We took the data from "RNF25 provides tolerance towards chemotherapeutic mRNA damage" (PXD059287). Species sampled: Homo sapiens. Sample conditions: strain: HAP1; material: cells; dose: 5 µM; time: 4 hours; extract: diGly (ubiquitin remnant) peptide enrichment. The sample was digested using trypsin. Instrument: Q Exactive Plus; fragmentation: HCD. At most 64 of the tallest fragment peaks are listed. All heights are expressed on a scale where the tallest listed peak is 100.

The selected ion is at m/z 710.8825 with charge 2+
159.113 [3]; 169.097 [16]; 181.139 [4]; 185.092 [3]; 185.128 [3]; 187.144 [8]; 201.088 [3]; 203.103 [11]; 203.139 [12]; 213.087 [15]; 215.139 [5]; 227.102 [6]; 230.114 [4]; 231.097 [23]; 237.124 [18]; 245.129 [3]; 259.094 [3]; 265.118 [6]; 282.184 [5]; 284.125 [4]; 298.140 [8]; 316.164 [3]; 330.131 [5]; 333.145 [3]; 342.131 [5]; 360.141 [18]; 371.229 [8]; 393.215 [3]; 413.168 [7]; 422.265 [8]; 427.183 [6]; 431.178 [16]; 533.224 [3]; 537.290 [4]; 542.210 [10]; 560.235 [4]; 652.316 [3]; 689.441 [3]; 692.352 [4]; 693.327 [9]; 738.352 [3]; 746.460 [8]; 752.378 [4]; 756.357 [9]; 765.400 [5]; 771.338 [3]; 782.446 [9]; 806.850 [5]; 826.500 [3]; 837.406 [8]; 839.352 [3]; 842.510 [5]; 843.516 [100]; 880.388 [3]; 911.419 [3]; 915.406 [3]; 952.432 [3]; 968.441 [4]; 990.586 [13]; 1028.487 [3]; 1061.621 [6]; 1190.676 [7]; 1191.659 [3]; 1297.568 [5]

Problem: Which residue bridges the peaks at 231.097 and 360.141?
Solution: A residue mass of 129.043, that of glutamate (E), matches the observed gap of 129.044.

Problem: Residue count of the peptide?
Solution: A total of 14 residues.

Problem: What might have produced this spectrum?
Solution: TEEAFPGGPLGALR[Label:13C(6)]
Confidence: 0.99

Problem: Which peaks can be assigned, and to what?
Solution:
843.516  y9
231.097  b2
360.141  b3
431.178  b4
213.087  b2-H2O
990.586  y10
203.103  a2
746.460  y8
422.265  y9(2+)
413.168  b4-H2O
1061.621  y11
342.131  b3-H2O
330.131  int(EEA)
181.139  y1
560.235  b5-H2O
185.128  int(AL)
245.129  int(FP)
201.088  int(EA)
316.164  int(AFP)
259.094  int(EE)
771.338  b8-H2O
689.441  y7

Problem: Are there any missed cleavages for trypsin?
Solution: None.

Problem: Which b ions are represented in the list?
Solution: b2, b3 and b4.

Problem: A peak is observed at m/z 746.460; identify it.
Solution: The identity of the m/z 746.460 peak is y8: the last 8 residues (GGPLGALR), charge 1+.

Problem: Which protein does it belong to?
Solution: Elongator complex protein 5 (ELP5, Q8TE02), residues 79 to 92.